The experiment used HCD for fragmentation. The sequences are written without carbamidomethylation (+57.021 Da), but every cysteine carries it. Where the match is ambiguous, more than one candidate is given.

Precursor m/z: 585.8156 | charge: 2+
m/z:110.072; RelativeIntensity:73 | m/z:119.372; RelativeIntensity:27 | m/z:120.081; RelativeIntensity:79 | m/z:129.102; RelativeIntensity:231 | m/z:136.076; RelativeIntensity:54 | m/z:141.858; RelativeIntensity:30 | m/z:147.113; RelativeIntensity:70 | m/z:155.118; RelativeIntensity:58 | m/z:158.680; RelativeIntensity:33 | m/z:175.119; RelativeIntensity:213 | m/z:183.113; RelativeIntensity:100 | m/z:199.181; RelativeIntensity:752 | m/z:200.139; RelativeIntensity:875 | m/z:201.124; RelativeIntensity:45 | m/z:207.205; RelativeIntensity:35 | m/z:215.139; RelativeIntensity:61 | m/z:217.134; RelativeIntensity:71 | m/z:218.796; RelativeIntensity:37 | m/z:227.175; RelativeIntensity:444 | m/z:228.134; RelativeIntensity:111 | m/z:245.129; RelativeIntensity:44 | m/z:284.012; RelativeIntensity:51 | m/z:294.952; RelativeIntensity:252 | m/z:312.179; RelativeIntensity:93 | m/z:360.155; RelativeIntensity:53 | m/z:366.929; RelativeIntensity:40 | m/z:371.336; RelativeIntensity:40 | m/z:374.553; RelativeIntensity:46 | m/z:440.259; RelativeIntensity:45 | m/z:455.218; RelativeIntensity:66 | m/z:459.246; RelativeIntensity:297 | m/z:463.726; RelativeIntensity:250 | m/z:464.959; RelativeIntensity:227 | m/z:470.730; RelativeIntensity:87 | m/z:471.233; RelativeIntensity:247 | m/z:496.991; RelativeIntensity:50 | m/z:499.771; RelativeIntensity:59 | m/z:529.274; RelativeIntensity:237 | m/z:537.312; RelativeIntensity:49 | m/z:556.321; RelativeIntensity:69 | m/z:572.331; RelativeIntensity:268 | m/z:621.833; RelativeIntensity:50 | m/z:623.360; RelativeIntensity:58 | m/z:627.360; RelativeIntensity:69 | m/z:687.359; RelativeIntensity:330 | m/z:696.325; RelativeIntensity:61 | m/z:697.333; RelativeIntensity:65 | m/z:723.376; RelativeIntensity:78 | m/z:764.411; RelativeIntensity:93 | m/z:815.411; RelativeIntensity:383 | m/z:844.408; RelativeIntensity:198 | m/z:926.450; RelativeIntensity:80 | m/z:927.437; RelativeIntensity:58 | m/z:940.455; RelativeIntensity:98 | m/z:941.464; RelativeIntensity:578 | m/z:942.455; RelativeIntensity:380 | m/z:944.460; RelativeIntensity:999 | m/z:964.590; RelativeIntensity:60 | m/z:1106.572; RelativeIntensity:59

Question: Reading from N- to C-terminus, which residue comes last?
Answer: Arginine, i.e. R.

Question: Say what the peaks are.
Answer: 175.119 [y1] | 312.179 [y2] | 459.246 [y3] | 572.331 [y4] | 687.359 [y5] | 815.411 [y6] | 944.460 [y7] | 529.274 [y8²⁺] | 227.175 [b2] | 926.450 [y7-H2O] | 927.437 [y7-NH3] | 463.726 [y7-H2O²⁺] | 199.181 [a2] | 110.072 [immonium H] | 120.081 [immonium F]

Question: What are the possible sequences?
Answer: LLEQDIFHR (secure, 99%)

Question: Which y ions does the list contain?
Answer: y1, y2, y3, y4, y5, y6, y7 and y8.